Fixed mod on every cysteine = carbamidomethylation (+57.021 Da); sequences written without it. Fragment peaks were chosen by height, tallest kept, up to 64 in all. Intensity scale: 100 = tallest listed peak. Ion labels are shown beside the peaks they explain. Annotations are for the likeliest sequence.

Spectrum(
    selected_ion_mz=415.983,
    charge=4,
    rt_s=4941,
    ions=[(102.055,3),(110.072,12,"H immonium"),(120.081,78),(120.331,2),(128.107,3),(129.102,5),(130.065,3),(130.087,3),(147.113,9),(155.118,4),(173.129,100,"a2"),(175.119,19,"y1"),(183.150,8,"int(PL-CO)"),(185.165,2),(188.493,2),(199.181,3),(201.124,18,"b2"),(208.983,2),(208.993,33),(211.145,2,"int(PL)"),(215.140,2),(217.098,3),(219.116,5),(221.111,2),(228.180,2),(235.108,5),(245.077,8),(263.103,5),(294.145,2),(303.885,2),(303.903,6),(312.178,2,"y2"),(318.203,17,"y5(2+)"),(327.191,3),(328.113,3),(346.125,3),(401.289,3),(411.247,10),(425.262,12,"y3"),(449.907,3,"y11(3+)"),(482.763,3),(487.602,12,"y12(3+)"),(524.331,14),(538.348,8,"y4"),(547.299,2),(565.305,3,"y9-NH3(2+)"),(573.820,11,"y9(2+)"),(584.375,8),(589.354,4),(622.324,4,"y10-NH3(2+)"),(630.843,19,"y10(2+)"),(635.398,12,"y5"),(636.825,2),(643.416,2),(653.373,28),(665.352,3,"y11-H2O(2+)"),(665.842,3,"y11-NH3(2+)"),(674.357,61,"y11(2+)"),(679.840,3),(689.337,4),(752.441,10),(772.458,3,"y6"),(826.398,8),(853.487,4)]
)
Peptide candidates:
  SLLSNMSRHPLLHR 99%
Molecular formula: C71H121N25O19S; Explained intensity: 52%; Source protein: Plakophilin-1 (PKP1, Q13835); Position in protein: 617-630; Order not fixed by the main ion series: S1-L2, M6-R8

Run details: The sample under study is from Homo sapiens. Sample conditions: material: stimulated saliva; extract: LysC and trypsin digest; method: nano-LC C18 reversed phase, Q Exactive HF, top12 DDA HCD. Peptides were fragmented with HCD.